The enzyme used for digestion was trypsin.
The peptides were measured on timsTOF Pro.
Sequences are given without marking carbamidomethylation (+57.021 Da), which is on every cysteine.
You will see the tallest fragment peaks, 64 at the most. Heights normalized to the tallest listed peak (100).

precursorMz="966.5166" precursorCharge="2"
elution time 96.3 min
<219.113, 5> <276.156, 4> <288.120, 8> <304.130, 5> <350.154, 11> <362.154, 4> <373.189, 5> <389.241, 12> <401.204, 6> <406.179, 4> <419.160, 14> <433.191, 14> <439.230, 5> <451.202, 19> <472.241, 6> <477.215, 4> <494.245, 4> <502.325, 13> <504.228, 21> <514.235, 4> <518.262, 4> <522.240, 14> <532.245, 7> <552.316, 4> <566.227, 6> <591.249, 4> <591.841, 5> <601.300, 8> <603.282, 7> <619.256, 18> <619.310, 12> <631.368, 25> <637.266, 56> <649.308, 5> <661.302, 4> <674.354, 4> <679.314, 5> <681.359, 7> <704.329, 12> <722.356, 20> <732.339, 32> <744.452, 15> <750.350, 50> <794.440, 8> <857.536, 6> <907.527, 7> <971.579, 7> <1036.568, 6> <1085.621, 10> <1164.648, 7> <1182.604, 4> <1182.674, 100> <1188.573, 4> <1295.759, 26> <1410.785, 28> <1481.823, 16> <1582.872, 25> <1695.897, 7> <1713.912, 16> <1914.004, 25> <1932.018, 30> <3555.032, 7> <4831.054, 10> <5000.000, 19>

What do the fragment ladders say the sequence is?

Precursor neutral mass is 1931.019 Da (m/z 966.5166, charge state 2+).

The y series is read from the C-terminus and starts from water plus a proton (19.018):
y2 276.156: +257.138 = a gap consistent with E + K, or R + T
y3 389.241: +113.085 = L/I
y4 502.325: +113.084 = L/I
y5 631.368: +129.043 = E
y6 744.452: +113.084 = L/I
y7 857.536: +113.084 = L/I
y8 971.579: +114.043 = N
y9 1085.621: +114.042 = N
y10 1182.674: +97.053 = P
y11 1295.759: +113.085 = L/I
y12 1410.785: +115.026 = D
y13 1481.823: +71.038 = A
y14 1582.872: +101.049 = T
y15 1713.912: +131.040 = M
Intact peptide (MH+) less the final y ion: 218.11 = a gap consistent with A + F

b ions, from the N-terminus, starting at a proton (1.007):
b2 219.113: +218.106 = a gap consistent with A + F
b3 350.154: +131.041 = M
b4 451.202: +101.048 = T
b5 522.240: +71.038 = A
b6 637.266: +115.026 = D
b7 750.350: +113.084 = L/I
b? 1188.573: +438.223 = a gap that this step does not resolve

Sequence with mass gaps: {218.106}MTADLPNNLLELL{257.138}. Read L as L or I.

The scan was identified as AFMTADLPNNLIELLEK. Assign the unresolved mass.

218.106: AF, 218.106 by calculation
257.138: EK, 257.138 by calculation
Whole peptide: calculated 1931.007 Da, measured 1931.019.

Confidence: 99%
Interpreted peaks: 219.113 b2+, 276.156 y2+, 288.120 internal TAD, 350.154 b3+, 389.241 y3+, 401.204 internal TADL, 419.160 internal MTAD, 433.191 b4-H2O+, 439.230 internal LPNN, 451.202 b4+, 494.245 a5+, 502.325 y4+, 504.228 b5-H2O+, 522.240 b5+, 552.316 internal PNNLI, 591.841 y10++, 619.256 b6-H2O+, 631.368 y5+, 637.266 b6+, 681.359 internal PNNLIE, 722.356 a7+, 732.339 b7-H2O+, 744.452 y6+, 750.350 b7+, 857.536 y7+, 971.579 y8+, 1085.621 y9+, 1182.674 y10+, 1188.573 b11+, 1295.759 y11+, 1410.785 y12+, 1481.823 y13+, 1582.872 y14+, 1695.897 y15-H2O+, 1713.912 y15+, 1932.018 precursor+